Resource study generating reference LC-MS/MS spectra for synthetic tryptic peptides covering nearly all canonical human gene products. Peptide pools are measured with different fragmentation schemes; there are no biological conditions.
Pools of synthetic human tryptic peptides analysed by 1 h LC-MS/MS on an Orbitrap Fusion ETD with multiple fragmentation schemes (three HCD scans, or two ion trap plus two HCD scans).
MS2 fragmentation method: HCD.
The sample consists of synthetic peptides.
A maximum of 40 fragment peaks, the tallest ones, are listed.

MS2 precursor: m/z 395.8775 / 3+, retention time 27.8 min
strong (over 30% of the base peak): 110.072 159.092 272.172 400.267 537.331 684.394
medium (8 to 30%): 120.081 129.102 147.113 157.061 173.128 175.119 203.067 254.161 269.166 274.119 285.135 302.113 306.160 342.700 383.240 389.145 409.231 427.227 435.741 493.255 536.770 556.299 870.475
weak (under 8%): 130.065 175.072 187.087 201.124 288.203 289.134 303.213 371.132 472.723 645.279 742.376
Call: LSDWFHPRK
Conf.: 99%
Chemical formula: C56H80N16O13; Share of listed intensity explained: 82%; Cleavages seen: 8 of 8; Observed mass: 1184.611 Da; Order taken from the database: none
Annotated peaks: 147.113 is y1, 303.213 is y2, 400.267 is y3, 537.331 is y4, 269.166 is y4(2+), 684.394 is y5, 342.700 is y5(2+), 870.475 is y6, 435.741 is y6(2+), 493.255 is y7(2+), 536.770 is y8(2+), 201.124 is b2, 129.102 is y1-H2O, 383.240 is y3-NH3, 427.227 is y6-NH3(2+), 173.128 is a2, 175.072 is SD-CO internal, 203.067 is SD internal, 254.161 is PR internal, 274.119 is DW-CO internal, 285.135 is FH internal, 302.113 is DW internal, 371.132 is SDW-H2O internal, 389.145 is SDW internal, 110.072 is imm. H, 120.081 is imm. F, 159.092 is imm. W